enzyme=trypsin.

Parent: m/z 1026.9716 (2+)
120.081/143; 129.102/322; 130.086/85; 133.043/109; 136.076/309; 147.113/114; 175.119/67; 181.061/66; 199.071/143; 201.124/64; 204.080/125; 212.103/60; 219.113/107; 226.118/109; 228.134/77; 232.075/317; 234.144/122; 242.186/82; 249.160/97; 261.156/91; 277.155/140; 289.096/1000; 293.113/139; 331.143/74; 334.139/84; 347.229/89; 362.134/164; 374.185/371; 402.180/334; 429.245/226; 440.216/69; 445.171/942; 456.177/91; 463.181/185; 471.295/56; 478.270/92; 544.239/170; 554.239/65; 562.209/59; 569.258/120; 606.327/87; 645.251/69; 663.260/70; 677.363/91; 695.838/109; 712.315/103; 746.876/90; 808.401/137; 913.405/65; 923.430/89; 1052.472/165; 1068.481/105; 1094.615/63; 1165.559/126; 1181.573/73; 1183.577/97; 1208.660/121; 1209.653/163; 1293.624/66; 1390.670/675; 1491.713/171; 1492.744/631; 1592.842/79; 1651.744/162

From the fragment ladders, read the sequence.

The precursor ion (m/z 1026.9716, charge 2+) has a neutral mass of 2051.929 Da.

Series: y; read from: C-terminus; start: water plus a proton (19.018):
y1 147.113: +128.095 = K
y2 234.144: +87.031 = S
y3 347.229: +113.085 = L/I
y4 478.270: +131.041 = M
y5 606.327: +128.057 = Q
y6 677.363: +71.036 = A
y7 808.401: +131.038 = M
y8 923.430: +115.029 = D
y9 1052.472: +129.042 = E
y10 1165.559: +113.087 = L/I
y11 1293.624: +128.065 = Q
y12 1390.670: +97.046 = P
y13 1491.713: +101.043 = T
y14 1651.744: +160.031 = C(+57.02)
Subtracting the last y ion from MH+: 401.19 = an unresolved gap

b ladder as read from the N-terminus, with a proton (1.007) as the base:
b2 232.075: +231.068 = maybe A + C(+57.02); order not shown
b3 289.096: +57.021 = G
b4 402.180: +113.084 = L/I
b5 562.209: +160.029 = C(+57.02)
b6 663.260: +101.051 = T

These singly charged ions give only part of the sequence: [gap 231.068]GLC(+57.02)TPQLEDMAQMLSK. L is written for L/I.

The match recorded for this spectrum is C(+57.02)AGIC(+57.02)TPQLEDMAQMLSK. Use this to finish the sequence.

231.068 = C(+57.02)A (calculated 231.068)
The peptide's calculated mass is 2051.915 Da.

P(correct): 90%
Fragment ions: {"129.102": "y1-H2O", "130.086": "y1-NH3", "133.043": "a1", "147.113": "y1", "201.124": "internal-LS", "204.080": "a2", "226.118": "internal-PQ", "232.075": "b2", "234.144": "y2", "289.096": "b3", "331.143": "internal-GIC(+57.02)", "347.229": "y3", "374.185": "a4", "402.180": "b4", "478.270": "y4", "562.209": "b5", "606.327": "y5", "645.251": "b6-H2O", "663.260": "b6", "677.363": "y6", "695.838": "y12++", "808.401": "y7", "923.430": "y8", "1052.472": "y9", "1165.559": "y10", "1293.624": "y11", "1390.670": "y12", "1491.713": "y13", "1651.744": "y14"}